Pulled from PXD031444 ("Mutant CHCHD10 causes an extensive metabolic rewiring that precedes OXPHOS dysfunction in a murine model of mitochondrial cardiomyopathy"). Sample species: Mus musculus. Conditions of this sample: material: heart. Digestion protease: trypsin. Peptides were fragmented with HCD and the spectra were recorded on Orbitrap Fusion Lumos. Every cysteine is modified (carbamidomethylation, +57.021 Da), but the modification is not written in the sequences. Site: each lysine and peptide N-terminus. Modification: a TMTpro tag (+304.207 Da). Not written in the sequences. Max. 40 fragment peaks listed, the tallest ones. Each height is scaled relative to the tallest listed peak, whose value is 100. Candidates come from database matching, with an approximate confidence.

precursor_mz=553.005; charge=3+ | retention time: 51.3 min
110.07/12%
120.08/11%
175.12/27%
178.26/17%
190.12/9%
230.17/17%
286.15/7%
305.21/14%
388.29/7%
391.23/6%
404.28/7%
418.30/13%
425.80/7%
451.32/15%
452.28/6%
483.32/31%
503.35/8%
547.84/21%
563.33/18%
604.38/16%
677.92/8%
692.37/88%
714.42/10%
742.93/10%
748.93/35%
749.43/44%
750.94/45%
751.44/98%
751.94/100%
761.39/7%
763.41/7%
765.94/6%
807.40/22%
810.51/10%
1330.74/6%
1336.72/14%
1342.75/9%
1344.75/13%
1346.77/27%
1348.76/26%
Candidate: LKN(deam)ELFQR
Certainty: high
Other candidates: n/a
Modified residues: deamidation on N3
Monoisotopic mass: 1655.9856 Da
Share of listed intensity explained: 33%
Protein: Hydroxyacyl-coenzyme A dehydrogenase, mitochondrial (Hadh, Q61425)
Protein positions: 126-133
Taxon: Mus musculus
Observed mass: 1655.993 Da
Order not shown by the fragments: none
Annotation: 120.08 -> immonium F; 175.12 -> y1; 286.15 -> y2-NH3; 305.21 -> tag ion; 418.30 -> b1; 425.80 -> b2++; 483.32 -> b3++; 547.84 -> b4++; 563.33 -> y4; 604.38 -> b5++; 677.92 -> b6++; 692.37 -> y5; 807.40 -> y6